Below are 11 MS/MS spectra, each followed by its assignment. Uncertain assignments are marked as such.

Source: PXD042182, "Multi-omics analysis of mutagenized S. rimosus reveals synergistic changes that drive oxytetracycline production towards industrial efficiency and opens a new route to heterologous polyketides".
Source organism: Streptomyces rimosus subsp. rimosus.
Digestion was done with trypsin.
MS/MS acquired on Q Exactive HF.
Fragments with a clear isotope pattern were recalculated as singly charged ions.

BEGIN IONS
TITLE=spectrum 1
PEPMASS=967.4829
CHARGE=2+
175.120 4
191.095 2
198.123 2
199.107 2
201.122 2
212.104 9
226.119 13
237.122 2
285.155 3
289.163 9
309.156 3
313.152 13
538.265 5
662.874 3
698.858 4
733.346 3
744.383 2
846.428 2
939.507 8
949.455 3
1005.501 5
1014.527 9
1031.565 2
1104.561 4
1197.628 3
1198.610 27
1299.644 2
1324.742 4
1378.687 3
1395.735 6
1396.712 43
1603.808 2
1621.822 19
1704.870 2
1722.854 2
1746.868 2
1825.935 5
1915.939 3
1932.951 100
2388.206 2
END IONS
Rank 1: no confident match
Observed mass: 1932.951 Da

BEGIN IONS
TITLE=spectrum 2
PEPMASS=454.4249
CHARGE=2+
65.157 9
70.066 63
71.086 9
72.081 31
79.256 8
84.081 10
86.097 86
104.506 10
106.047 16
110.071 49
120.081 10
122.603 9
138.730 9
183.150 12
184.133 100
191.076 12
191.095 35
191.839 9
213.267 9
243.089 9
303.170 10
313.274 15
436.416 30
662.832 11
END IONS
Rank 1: no peptide assigned
Observed mass: 906.835 Da

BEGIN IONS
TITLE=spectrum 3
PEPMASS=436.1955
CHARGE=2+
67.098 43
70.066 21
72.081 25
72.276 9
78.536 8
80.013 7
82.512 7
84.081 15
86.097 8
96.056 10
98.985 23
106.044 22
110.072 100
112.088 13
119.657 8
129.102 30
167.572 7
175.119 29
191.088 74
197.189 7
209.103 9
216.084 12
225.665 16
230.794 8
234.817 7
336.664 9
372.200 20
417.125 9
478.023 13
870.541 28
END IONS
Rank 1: no peptide assigned
Observed mass: 870.376 Da

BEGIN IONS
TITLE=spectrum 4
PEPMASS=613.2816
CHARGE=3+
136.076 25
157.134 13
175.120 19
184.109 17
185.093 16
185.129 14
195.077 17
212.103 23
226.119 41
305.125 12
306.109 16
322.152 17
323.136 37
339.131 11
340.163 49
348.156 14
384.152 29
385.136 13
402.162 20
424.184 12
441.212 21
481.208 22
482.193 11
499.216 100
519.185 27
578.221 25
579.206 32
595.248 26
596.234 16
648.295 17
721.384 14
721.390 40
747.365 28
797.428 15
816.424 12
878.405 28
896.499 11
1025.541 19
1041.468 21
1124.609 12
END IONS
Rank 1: unknown
Observed mass: 1836.823 Da

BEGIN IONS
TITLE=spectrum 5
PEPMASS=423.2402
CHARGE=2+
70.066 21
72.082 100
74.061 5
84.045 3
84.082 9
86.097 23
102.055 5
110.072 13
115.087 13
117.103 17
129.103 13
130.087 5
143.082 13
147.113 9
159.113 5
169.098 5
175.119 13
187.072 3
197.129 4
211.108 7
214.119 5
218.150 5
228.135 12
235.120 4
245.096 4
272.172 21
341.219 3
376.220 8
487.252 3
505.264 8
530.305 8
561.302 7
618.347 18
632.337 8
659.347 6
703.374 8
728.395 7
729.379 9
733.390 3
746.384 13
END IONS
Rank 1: VQIEGTAK, 90%
Taxon: Streptomyces rimosus; Observed mass: 844.466 Da
Peak labels: imm V (72.082) | imm T (74.061) | imm E-H2O (84.045) | imm K-NH3 (84.082) | imm L/I (86.097) | imm E (102.055) | y1-H2O (129.103) | y1-NH3 (130.087) | y1 (147.113) | internal EG (187.072) | b2-NH3 (211.108) | y2 (218.150) | b2 (228.135) | b3 (341.219) | y4 (376.220) | y5-H2O (487.252) | y5 (505.264) | y6 (618.347) | y7-H2O (728.395) | y7-NH3 (729.379)

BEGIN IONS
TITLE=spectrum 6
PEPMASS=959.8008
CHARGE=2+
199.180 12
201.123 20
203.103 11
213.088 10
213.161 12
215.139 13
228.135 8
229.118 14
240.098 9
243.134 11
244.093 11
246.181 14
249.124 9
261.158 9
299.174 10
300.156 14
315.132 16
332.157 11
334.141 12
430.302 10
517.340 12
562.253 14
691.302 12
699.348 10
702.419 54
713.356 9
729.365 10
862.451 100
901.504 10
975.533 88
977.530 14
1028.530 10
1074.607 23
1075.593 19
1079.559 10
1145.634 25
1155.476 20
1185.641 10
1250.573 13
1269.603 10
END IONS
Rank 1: no confident match
Observed mass: 1917.587 Da

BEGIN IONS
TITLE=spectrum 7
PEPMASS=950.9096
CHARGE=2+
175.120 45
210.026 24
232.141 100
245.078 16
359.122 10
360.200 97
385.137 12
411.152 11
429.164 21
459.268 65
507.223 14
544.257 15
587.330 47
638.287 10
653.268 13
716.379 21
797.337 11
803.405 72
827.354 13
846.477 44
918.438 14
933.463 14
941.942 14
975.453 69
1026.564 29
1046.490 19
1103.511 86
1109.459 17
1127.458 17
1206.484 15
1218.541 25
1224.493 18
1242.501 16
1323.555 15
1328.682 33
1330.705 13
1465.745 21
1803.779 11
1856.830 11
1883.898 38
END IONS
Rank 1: unassigned
Observed mass: 1899.805 Da

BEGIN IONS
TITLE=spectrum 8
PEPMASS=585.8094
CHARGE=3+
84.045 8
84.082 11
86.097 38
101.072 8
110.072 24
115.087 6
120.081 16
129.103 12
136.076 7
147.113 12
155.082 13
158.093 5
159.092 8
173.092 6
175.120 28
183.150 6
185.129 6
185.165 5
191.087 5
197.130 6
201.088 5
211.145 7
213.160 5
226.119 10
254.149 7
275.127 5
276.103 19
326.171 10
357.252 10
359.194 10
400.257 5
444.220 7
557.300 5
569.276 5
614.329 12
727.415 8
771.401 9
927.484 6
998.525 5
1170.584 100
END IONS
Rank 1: no confident match
Observed mass: 1754.406 Da

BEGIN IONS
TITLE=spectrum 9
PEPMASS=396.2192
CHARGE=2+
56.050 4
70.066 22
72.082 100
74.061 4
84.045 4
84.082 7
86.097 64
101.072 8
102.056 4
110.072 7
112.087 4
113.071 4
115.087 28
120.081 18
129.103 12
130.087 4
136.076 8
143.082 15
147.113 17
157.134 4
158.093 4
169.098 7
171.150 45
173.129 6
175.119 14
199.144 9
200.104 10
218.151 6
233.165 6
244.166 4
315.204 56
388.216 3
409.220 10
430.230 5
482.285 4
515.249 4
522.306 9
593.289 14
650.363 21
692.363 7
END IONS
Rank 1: VVYDPAK, 98%
Taxon: Streptomyces rimosus; Observed mass: 790.424 Da
Peak labels: imm P (70.066) | imm V (72.082) | imm K-NH3 (84.082) | y1-H2O (129.103) | y1-NH3 (130.087) | imm Y (136.076) | y1 (147.113) | internal PA (169.098) | a2 (171.150) | b2 (199.144) | y2 (218.151) | y3 (315.204) | y4 (430.230) | y5 (593.289) | y6 (692.363)

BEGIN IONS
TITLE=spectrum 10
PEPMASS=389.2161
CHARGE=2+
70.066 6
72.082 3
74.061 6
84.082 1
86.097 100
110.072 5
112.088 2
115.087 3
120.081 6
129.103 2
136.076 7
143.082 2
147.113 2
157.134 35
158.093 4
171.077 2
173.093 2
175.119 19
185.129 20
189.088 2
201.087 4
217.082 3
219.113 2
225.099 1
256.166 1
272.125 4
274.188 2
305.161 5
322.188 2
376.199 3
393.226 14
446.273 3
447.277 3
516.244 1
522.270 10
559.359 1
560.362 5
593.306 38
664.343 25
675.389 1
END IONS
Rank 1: LAAEAFR, 95%
Taxon: Streptomyces rimosus; Observed mass: 776.418 Da
Peak labels: imm L/I (86.097) | imm R-NH3 (112.088) | internal AA-CO (115.087) | imm F (120.081) | internal AA (143.082) | a2 (157.134) | y1-NH3 (158.093) | internal AE-CO (173.093) | y1 (175.119) | b2 (185.129) | internal AE (201.087) | internal AF (219.113) | b3 (256.166) | internal AAE (272.125) | y2-NH3 (305.161) | y2 (322.188) | y3-NH3 (376.199) | y3 (393.226) | y4 (522.270) | y5 (593.306) | y6 (664.343)

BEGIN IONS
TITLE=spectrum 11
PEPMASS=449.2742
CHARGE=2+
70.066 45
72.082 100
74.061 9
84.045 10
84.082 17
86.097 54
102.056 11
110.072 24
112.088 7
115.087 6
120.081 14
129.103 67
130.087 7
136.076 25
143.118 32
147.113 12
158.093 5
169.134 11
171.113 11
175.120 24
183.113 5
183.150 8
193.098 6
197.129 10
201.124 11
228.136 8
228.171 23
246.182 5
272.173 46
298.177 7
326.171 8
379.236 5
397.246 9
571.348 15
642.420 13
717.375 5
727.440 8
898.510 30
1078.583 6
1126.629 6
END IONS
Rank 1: AVGVPVEVK, 85%
Taxon: Streptomyces rimosus; Observed mass: 896.534 Da
Peak labels: imm P (70.066) | imm V (72.082) | imm E-H2O (84.045) | imm K-NH3 (84.082) | imm E (102.056) | y1-H2O (129.103) | y1-NH3 (130.087) | a2 (143.118) | y1 (147.113) | b2 (171.113) | b3 (228.136) | y2-H2O (228.171) | y2 (246.182) | internal PVE (326.171) | y5 (571.348) | y7 (727.440)